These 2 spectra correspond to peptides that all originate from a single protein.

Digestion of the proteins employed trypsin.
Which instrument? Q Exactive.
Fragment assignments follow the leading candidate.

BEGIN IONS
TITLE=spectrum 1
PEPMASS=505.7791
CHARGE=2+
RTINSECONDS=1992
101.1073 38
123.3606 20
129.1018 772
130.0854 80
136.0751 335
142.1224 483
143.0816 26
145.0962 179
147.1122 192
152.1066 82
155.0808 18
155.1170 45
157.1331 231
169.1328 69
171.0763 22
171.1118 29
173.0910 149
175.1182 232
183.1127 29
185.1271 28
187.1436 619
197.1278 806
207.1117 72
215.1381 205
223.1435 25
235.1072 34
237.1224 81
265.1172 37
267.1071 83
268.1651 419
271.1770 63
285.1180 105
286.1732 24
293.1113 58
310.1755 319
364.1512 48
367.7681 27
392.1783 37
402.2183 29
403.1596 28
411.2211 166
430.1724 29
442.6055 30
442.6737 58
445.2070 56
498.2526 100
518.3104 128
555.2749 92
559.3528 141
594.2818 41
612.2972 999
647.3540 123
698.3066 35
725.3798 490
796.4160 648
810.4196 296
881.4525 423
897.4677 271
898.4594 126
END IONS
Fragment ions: 147.1122 y1 +K, 310.1755 y2 +Y, 411.2211 y3 +T, 498.2526 y4 +S, 555.2749 y5 +G, 612.2972 y6 +G, 725.3798 y7 +I, 796.4160 y8 +A, 897.4677 y9 +T, 215.1381 b2 +IT, 286.1732 b3 +A, 129.1018 y1-H2O, 130.0854 y1-NH3, 594.2818 y6-H2O, 197.1278 b2-H2O, 268.1651 b3-H2O, 187.1436 a2, 145.0962 internal TA-CO, 155.0808 internal TA-H2O, 157.1331 internal AI-CO, 171.1118 internal IG, 173.0910 internal TA, 185.1271 internal AI, 237.1224 internal TY-CO, 265.1172 internal TY, 101.1073 imm K, 136.0751 imm Y
Peptide call: ITAIGGSTYK
Certainty: near certain
Apparently also in the isolation window: KAYEVMIR, charge 2, m/z 505.28; its peaks: 175.1182 y1, 518.3104 y4, 647.3540 y5, 810.4196 y6, 881.4525 y7

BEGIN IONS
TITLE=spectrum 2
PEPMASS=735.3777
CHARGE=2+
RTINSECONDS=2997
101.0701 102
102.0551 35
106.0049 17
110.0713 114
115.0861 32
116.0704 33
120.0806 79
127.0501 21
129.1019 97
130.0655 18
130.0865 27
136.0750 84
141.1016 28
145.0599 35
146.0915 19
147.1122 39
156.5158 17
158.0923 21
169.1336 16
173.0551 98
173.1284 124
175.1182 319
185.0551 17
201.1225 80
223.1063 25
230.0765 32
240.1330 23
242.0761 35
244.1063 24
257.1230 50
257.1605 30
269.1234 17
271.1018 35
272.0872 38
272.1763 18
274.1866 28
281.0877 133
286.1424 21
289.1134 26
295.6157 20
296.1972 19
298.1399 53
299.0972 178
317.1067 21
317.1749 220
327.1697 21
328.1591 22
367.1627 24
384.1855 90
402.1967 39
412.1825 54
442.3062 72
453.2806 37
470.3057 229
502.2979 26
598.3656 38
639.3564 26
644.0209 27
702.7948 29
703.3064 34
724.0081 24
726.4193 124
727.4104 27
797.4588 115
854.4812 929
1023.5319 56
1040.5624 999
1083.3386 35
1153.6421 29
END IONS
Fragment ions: 175.1182 y1 +R, 274.1866 y2 +V, 470.3057 y4 +PV, 598.3656 y5 +Q, 726.4193 y6 +Q, 797.4588 y7 +A, 854.4812 y8 +G, 1040.5624 y9 +W, 1153.6421 y10 +I, 173.0551 b2 +GD, 230.0765 b3 +G, 317.1067 b4 +S, 158.0923 y1-NH3, 257.1605 y2-NH3, 453.2806 y4-NH3, 1023.5319 y9-NH3, 299.0972 b4-H2O, 412.1825 b5-H2O, 145.0599 a2, 289.1134 a4, 173.1284 internal SI-CO, 201.1225 internal SI, 244.1063 internal WG, 257.1230 internal QQ, 296.1972 internal PVV, 328.1591 internal AQQ, 101.0701 imm Q
Peptide call: GDGSIWGAQQPVVR
Certainty: near certain

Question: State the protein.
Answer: Endonuclease/exonuclease/phosphatase domain-containing protein (HMPREF9195_00879, A0AA87NV39, Treponema medium).

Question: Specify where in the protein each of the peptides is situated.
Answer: ITAIGGSTYK (678-687), GDGSIWGAQQPVVR (794-807).

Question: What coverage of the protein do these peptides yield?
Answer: The peptides include 24 of the 924 residues of the protein (3%).